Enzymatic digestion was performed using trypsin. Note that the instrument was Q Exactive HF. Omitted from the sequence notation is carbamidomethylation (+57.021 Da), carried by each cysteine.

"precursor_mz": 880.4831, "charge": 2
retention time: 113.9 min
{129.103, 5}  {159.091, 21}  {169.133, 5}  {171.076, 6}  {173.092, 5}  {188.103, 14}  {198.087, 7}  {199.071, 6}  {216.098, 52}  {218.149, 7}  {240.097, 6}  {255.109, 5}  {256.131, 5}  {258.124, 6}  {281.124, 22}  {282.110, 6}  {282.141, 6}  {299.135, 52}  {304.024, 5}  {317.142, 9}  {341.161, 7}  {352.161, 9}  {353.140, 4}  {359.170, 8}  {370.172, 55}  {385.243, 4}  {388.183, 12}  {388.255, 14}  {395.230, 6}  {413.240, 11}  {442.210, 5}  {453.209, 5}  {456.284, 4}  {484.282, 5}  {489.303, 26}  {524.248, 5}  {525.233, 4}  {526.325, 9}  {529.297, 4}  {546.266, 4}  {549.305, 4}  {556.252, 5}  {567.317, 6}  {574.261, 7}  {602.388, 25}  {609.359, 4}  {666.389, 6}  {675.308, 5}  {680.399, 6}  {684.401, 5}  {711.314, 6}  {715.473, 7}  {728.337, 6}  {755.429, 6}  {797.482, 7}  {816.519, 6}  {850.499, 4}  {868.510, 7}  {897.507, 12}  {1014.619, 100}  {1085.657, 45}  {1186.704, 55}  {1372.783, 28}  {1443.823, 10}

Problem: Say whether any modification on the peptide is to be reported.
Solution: No, none to report.

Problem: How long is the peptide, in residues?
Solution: 17 residues long.

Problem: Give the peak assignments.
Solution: {"y2+ +AK": 218.149, "y4+ +GL": 388.255, "y5+ +T": 489.303, "y6+ +I": 602.388, "y7+ +I": 715.473, "y8+ +T": 816.519, "y10+ +PT": 1014.619, "y11+ +A": 1085.657, "y12+ +T": 1186.704, "y13+ +W": 1372.783, "y14+ +A": 1443.823, "b2+ +NT": 216.098, "b3+ +T": 317.142, "b4+ +A": 388.183, "b5+ +W": 574.261, "b6+ +T": 675.308, "y1-H2O+": 129.103, "b2-H2O+": 198.087, "b2-NH3+": 199.071, "b3-H2O+": 299.135, "b4-H2O+": 370.172, "b5-H2O+": 556.252, "b7-H2O+": 728.337, "a2+": 188.103, "a5+": 546.266, "int TA": 173.092, "int AW": 258.124, "int TAW-H2O": 341.161, "int TAW": 359.170, "int IITG": 385.243, "int PTTI": 413.240, "int PTTII": 526.325, "immonium W": 159.091}

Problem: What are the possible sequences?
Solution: NTTAWTAPTTIITGLAK
Certainty: confident, 99%

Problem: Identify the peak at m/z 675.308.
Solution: The peak at m/z 675.308 comes from b6+, that is, the first 6 residues (NTTAWT), charge 1+.

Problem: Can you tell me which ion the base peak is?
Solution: The peak at m/z 1014.619 is y10+: the last 10 residues (PTTIITGLAK), charge 1+.

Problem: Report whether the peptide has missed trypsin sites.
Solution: No site was missed.